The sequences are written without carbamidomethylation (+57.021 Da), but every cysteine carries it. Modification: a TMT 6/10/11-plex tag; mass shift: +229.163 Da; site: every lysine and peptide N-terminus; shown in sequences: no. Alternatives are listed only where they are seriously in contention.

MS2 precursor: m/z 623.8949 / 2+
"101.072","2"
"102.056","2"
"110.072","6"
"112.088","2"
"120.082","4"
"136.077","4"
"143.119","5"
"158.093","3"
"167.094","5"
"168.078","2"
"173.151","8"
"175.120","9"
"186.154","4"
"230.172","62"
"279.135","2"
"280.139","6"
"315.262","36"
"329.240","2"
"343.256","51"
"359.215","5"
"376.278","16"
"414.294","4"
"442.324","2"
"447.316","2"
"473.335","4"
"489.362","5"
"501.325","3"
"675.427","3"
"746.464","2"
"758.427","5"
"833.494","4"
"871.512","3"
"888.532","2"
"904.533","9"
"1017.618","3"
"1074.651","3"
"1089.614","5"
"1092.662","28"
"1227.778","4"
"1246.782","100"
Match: IASAGELK, probability 99%
Modifications: only the fixed ones
Precursor mass error: +4.3 ppm
Explained intensity: 73%
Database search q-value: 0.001
Measured neutral mass: 1245.775 Da
Specificity: one end was not made by the enzyme
Peak identities: 102.056 [imm(E)]; 230.172 [tag ion]; 315.262 [a1]; 343.256 [b1]; 376.278 [y1]; 414.294 [b2]; 473.335 [a3]; 489.362 [y2]; 501.325 [b3]; 675.427 [y4]; 746.464 [y5]; 758.427 [b6]; 833.494 [y6]; 871.512 [b7]; 904.533 [y7]; 1246.782 [parent]

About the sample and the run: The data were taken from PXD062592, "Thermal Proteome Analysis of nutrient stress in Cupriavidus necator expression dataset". This sample is of Cupriavidus necator H16 origin. Experimental condition: strain: H16; material: cells. The sample was digested using trypsin. Acquired on Q Exactive. Multiply charged fragments may be listed at their singly charged m/z, since the data were charge-deconvoluted.